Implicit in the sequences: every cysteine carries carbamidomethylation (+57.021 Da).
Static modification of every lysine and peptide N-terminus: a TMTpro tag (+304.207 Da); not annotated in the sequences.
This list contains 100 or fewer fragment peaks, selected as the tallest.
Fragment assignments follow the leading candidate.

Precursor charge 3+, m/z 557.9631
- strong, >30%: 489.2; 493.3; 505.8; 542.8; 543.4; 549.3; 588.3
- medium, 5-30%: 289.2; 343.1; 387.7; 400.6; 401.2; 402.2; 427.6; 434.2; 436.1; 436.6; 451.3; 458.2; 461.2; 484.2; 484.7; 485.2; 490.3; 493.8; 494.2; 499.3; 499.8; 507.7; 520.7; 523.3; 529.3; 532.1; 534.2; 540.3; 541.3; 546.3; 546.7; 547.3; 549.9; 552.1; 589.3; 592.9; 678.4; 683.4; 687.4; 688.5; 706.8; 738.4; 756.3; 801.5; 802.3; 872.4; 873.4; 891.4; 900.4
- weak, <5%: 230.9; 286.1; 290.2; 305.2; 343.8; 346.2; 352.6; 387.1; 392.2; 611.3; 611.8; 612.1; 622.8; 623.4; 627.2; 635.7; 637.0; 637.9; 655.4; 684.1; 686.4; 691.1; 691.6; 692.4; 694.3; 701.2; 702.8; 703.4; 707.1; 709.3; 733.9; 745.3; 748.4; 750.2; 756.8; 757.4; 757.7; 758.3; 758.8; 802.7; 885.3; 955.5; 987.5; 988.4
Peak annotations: [(289.2, "y3"), (343.1, "b3^2"), (400.6, "b4^2"), (434.2, "b1"), (436.1, "b5^2"), (489.2, "y5"), (493.3, "b6^2"), (542.8, "b7^2"), (552.1, "prec-18^3"), (588.3, "y6"), (687.4, "y7"), (801.5, "y8"), (802.3, "y8 M+1"), (872.4, "y9"), (873.4, "y9 M+1"), (987.5, "y10")]
Peptide call: EHNDANVVSIGGR
Conf.: confident
Modified residues: only the fixed ones
Calculated monoisotopic mass: 1670.8661 Da
Intensity explained: 29%
Protein match: Ribose-5-phosphate isomerase B (KY5_2756c, A0A291Q8M2)
Location: 98-110
Protein's organism: Streptomyces formicae
Neutral mass: 1670.867 Da

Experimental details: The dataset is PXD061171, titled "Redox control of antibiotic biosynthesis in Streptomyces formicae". Source species: Streptomyces formicae. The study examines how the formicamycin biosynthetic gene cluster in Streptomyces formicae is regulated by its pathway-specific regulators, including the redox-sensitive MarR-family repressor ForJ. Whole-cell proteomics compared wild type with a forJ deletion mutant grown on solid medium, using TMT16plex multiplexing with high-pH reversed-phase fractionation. The sample: material: whole-cell biomass; medium: SFM agar; time: 5 days growth. Proteolysis was carried out with trypsin. Fragment spectra were generated by CID and measured on Orbitrap Eclipse. MS2 resolution: low (0.5 m/z tolerance).